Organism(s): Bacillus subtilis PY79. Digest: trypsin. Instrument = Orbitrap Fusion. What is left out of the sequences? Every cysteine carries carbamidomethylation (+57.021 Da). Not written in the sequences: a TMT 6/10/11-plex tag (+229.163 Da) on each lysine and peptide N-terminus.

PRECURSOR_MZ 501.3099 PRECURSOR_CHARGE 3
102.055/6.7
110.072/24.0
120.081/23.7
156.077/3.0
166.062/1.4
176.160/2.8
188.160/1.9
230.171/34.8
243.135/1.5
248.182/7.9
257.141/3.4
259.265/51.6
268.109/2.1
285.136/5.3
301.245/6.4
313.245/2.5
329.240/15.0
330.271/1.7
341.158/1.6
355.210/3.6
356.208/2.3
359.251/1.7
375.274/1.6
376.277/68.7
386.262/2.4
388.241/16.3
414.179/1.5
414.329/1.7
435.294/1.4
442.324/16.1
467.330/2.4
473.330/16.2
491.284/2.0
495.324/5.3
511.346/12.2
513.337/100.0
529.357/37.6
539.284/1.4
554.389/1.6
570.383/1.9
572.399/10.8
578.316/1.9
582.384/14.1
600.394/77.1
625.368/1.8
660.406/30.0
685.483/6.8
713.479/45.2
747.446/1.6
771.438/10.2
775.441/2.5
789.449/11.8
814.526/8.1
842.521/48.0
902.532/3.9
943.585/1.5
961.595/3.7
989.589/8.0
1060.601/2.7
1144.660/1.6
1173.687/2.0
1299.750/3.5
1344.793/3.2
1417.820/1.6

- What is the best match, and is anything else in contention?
  VLSALEFHK
Assignment confidence: 0.99

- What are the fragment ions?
  376.28 is y1, 513.34 is y2, 660.41 is y3, 789.45 is y4, 902.53 is y5, 1060.60 is y7, 1173.69 is y8, 329.24 is b1, 442.32 is b2, 529.36 is b3, 600.39 is b4, 713.48 is b5, 842.52 is b6, 989.59 is b7, 359.25 is y1-NH3, 495.32 is y2-H2O, 771.44 is y4-H2O, 511.35 is b3-H2O, 582.38 is b4-H2O, 301.25 is a1, 414.33 is a2, 572.40 is a4, 685.48 is a5, 814.53 is a6, 961.60 is a7, 243.14 is internal LE, 257.14 is internal FH-CO, 285.14 is internal FH, 414.18 is internal EFH, 102.06 is immonium E, 110.07 is immonium H, 120.08 is immonium F, 230.17 is cleaved tag

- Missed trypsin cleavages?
  No site was missed.

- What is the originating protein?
  Putative endonuclease MutS2 (mutSB, P94545), residues 5 to 13.

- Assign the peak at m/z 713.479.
  m/z 713.479 is b5: the first 5 residues (VLSAL), charge 1+.